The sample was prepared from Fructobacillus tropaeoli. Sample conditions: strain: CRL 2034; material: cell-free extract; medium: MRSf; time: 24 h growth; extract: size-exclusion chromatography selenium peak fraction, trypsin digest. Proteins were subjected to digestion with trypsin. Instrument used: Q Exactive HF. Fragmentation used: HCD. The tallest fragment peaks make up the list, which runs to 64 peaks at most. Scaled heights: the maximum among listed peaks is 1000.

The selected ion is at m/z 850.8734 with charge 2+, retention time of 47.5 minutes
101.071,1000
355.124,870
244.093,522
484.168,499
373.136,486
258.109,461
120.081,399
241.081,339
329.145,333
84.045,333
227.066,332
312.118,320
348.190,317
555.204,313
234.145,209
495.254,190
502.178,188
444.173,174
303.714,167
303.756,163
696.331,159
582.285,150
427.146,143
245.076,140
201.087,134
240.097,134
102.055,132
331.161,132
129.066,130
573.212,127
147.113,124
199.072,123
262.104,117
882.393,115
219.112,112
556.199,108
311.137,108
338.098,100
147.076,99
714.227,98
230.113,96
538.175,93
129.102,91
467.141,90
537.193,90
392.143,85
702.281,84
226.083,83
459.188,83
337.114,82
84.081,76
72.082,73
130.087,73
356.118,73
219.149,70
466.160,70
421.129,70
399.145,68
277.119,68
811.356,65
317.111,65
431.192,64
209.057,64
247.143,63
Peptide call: EDQEAFVADNSFNSK
How sure: very high
Mods: none
Precursor error: -0.2 ppm
Share of listed intensity explained: 75%
Bond coverage: 12 of 14
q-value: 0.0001
Precursor neutral mass: 1699.732 Da
Matched peaks: 72.082: imm(V) | 84.045: imm(E-18) | 84.081: imm(K-17) | 101.071: imm(Q) | 102.055: a1 | 120.081: imm(F) | 129.102: y1-18 | 130.087: y1-17 | 147.113: y1 | 201.087: int(EA) | 219.112: int(AF) | 219.149: int(FV-28) | 227.066: b2-18 | 230.113: int(QE-28) | 234.145: y2 | 240.097: int(QE-18) | 244.093: int(DQ) | 245.076: b2 | 247.143: int(FV) | 258.109: int(QE) | 311.137: int(QEA-18) | 317.111: int(DNS) | 329.145: int(QEA) | 331.161: y3-17 | 348.190: y3 | 355.124: b3-18 | 373.136: b3 | 444.173: int(DQEA) | 484.168: b4-18 | 495.254: y4 | 502.178: b4 | 555.204: b5-18 | 573.212: b5 | 582.285: y5 | 696.331: y6 | 702.281: b6-18 | 811.356: y7 | 882.393: y8